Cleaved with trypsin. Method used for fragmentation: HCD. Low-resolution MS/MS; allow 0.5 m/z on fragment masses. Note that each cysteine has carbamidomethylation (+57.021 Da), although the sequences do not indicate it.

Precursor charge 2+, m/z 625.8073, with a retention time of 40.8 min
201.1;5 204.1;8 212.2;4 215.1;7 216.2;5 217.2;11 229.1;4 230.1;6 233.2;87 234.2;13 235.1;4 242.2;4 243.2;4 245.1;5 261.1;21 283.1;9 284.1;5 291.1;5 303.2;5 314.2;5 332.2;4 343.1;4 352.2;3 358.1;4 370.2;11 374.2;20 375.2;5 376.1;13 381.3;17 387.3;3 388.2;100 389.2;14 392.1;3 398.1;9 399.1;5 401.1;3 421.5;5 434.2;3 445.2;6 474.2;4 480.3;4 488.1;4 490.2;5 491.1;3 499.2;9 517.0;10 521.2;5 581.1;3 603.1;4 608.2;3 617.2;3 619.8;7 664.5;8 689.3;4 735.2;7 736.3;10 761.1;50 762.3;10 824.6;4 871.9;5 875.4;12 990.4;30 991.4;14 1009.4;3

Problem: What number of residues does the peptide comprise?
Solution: 11 residues long.

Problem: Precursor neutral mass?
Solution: That works out to 1249.600 Da: (m/z − 1.00728) × 2.

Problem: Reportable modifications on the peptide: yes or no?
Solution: Modifications to report: none.

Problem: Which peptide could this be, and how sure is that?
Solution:
1. FIDNPFEPGSK (prob. 99%)

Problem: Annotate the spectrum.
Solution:
- 233.2: a2
- 261.1: b2
- 291.1: y3
- 358.1: b3-H2O
- 370.2: y4-H2O
- 376.1: b3
- 381.3: y7²⁺
- 388.2: y4
- 389.2: y4+i
- 490.2: b4
- 499.2: y5-H2O
- 875.4: y8
- 990.4: y9
- 991.4: y9+i